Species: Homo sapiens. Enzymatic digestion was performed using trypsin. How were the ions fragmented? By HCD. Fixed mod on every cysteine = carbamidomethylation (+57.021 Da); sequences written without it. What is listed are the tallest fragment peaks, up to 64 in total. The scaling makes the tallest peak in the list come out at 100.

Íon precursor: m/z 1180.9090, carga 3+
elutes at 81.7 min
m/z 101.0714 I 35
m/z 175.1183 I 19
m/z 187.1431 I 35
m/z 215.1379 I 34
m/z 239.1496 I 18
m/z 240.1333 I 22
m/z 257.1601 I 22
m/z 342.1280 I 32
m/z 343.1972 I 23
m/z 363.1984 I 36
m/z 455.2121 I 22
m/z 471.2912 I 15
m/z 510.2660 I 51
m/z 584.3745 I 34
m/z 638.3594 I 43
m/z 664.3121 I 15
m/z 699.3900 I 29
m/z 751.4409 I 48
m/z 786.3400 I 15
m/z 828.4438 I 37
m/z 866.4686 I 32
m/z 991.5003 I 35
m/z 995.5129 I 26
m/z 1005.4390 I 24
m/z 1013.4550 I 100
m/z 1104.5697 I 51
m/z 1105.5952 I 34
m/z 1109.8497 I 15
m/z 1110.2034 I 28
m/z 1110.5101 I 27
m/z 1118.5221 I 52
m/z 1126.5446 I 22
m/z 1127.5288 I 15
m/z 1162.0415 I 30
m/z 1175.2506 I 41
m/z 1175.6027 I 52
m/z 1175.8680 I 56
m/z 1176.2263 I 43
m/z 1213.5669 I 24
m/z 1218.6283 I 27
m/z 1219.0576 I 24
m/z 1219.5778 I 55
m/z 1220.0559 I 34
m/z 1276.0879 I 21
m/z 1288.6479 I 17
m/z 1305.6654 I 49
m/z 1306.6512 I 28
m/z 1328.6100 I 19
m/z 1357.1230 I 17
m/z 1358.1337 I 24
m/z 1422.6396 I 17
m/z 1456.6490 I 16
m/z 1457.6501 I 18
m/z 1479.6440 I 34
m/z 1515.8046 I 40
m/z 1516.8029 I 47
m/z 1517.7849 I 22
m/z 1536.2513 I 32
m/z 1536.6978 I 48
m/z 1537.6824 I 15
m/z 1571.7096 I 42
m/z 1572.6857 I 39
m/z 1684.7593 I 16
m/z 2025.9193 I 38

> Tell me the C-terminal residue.
The residue is arginine (R).

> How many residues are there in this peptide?
It has 30 residues.

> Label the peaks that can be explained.
175.1183 -> y(1); 363.1984 -> y(3); 510.2660 -> y(4); 638.3594 -> y(5); 751.4409 -> y(6); 866.4686 -> y(7); 995.5129 -> y(8); 1126.5446 -> y(9); 1213.5669 -> y(10); 664.3121 -> y(11)++; 1456.6490 -> y(12); 1571.7096 -> y(13); 786.3400 -> y(13)++; 1684.7593 -> y(14); 2025.9193 -> y(17); 1013.4550 -> y(17)++; 1118.5221 -> y(19)++; 1162.0415 -> y(20)++; 1219.0576 -> y(21)++; 1357.1230 -> y(23)++; 215.1379 -> b(2); 343.1972 -> b(3); 471.2912 -> b(4); 584.3745 -> b(5); 699.3900 -> b(6); 828.4438 -> b(7); 991.5003 -> b(8); 1218.6283 -> b(10); 1305.6654 -> b(11); 1515.8046 -> b(13); 1288.6479 -> b(11)-NH3; 187.1431 -> a(2); 257.1601 -> int(QK); 342.1280 -> int(PDE); 455.2121 -> int(LPDE); 101.0714 -> Imm-Q; 1457.6501 -> y(12) isotope; 1516.8029 -> b(13) isotope

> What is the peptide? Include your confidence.
TLQKLDEYLNSPLPDEIDENSMEDIKFSTR
Estimated confidence: 99%

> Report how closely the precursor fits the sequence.
Theory gives m/z 1180.9065; the error is then +2.1 ppm.

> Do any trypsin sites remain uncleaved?
No cut occurred after K4 and K26, so the count is 2.

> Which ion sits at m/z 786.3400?
m/z 786.3400 is y(13)++: the last 13 residues (DENSMEDIKFSTR), charge 2+.